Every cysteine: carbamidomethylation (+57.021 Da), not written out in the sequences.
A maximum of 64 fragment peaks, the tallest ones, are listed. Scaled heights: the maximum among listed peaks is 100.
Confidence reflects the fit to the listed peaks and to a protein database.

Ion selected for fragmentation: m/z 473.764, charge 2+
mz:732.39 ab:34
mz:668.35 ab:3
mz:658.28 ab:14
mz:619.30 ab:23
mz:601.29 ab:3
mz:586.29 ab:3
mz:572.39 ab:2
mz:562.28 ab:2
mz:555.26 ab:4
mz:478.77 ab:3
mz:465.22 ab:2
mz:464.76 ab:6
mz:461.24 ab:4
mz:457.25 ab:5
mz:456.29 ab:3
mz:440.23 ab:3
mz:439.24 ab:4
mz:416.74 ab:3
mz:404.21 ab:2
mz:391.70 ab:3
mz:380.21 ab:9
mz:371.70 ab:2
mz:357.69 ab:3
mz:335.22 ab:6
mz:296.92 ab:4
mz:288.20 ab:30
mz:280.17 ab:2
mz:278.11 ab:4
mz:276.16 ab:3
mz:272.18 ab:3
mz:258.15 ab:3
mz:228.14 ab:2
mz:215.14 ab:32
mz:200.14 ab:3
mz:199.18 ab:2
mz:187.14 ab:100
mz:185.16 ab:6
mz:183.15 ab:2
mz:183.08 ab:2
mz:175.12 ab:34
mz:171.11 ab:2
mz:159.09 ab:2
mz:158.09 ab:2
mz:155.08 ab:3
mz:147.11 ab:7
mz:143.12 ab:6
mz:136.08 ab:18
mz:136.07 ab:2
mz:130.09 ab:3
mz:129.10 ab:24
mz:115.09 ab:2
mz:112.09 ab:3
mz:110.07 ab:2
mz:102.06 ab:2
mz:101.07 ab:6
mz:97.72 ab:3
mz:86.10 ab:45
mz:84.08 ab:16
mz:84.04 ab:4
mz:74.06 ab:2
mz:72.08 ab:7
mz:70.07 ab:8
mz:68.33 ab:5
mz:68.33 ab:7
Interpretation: TIIGTGGAEK
Assignment confidence: secure, 99%
Modifications: none
Elemental formula: C40H71N11O15
Theoretical neutral mass: 945.5131 Da
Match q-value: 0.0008
Taxon: Staphylococcus aureus
Observed mass: 945.513 Da
Fragment annotation: a(1) at 74.06, imm E-H2O at 84.04, imm K-NH3 at 84.08, imm L/I at 86.10, imm E at 102.06, y(1)-H2O at 129.10, y(1)-NH3 at 130.09, internal IG-CO at 143.12, y(1) at 147.11, internal IG at 171.11, a(2) at 187.14, b(2) at 215.14, y(2)-H2O at 258.15, y(2) at 276.16, y(8)-H2O^2+ at 357.69, y(4) at 404.21, y(5) at 461.24, parent-H2O^2+ at 464.76, y(6) at 562.28, y(7)-H2O at 601.29, y(7) at 619.30, y(8) at 732.39

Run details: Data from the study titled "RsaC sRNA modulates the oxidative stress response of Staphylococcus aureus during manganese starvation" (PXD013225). The sample under study is from Staphylococcus aureus. Sample conditions: material: cytoplasmic proteins; method: label-free nanoLC-MS/MS. The sample was digested using trypsin.